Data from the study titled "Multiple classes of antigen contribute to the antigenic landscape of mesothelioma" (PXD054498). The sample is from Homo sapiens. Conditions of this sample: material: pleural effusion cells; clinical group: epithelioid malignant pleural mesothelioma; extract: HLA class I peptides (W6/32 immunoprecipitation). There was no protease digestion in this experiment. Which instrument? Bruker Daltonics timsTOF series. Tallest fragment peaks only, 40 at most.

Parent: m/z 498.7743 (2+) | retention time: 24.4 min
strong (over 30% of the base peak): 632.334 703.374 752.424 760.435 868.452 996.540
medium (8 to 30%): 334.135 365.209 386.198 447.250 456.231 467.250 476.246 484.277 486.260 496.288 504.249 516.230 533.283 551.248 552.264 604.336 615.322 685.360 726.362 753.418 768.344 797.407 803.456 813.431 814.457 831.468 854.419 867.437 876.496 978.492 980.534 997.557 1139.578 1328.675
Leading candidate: KAADFVKAF
Estimated confidence: 99%
Chemical formula: C48H73N11O12 | Monoisotopic mass: 995.5440 Da | Error: -10.0 ppm | Cleavages seen: 8 of 8 | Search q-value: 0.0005 | Species: Homo sapiens | Observed mass: 995.534 Da | Residues whose order the peaks leave open: none
Annotated peaks: 334.14 (ADF internal); 365.21 (y3); 386.20 (b4); 447.25 (y4-NH3); 516.23 (b5-NH3); 533.28 (b5); 604.34 (a6); 615.32 (b6-NH3); 632.33 (b6); 726.36 (y6); 760.44 (b7); 797.41 (y7); 813.43 (b8-H2O); 814.46 (b8-NH3); 831.47 (b8); 868.45 (y8); 996.54 (p); 997.56 (p iso1)